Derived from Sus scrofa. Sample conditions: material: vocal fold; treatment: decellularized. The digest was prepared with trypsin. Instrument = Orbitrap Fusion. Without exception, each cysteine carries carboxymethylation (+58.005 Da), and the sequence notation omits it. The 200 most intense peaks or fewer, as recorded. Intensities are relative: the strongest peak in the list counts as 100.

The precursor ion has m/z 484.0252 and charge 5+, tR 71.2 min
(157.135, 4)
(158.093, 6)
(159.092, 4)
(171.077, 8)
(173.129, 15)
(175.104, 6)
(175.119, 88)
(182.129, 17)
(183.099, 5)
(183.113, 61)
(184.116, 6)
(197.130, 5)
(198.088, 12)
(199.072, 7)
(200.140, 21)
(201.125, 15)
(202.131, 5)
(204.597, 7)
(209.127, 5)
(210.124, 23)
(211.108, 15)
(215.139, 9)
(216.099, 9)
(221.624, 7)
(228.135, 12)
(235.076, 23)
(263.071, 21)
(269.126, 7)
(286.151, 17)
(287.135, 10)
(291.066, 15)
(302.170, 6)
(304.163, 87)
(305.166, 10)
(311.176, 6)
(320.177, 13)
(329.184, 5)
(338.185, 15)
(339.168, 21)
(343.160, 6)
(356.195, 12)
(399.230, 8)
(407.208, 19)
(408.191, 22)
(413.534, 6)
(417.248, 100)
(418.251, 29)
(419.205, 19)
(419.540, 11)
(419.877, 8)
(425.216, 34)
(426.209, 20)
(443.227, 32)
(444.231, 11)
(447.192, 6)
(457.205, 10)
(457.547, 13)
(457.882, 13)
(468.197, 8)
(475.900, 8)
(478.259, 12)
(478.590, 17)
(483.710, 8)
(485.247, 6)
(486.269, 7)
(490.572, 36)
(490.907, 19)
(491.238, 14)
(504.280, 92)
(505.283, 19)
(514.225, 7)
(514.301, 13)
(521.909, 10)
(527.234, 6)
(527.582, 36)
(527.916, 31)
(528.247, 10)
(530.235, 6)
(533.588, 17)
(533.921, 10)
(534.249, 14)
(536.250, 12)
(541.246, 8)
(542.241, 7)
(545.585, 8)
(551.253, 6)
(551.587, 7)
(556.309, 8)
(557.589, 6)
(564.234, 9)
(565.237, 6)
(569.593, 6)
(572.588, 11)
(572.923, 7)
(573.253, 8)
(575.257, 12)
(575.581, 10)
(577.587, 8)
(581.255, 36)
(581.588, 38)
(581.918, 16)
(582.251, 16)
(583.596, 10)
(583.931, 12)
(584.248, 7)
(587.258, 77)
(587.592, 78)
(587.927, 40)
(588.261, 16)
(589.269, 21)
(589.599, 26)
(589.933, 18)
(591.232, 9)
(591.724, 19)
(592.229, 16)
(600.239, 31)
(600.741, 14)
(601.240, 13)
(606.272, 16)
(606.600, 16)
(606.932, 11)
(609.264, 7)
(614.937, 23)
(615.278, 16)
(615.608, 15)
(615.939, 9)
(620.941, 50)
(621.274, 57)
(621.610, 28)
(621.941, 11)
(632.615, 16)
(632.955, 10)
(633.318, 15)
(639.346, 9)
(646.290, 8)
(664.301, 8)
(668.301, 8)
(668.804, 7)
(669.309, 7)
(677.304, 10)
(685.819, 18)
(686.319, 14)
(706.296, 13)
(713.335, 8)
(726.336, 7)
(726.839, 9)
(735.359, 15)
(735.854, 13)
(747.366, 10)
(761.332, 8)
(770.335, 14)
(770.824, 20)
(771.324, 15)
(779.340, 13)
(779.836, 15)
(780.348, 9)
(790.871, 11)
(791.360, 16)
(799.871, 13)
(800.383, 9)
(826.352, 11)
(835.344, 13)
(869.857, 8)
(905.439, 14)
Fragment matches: no assignments
Proposed peptide: unknown
Precursor neutral mass: 2415.090 Da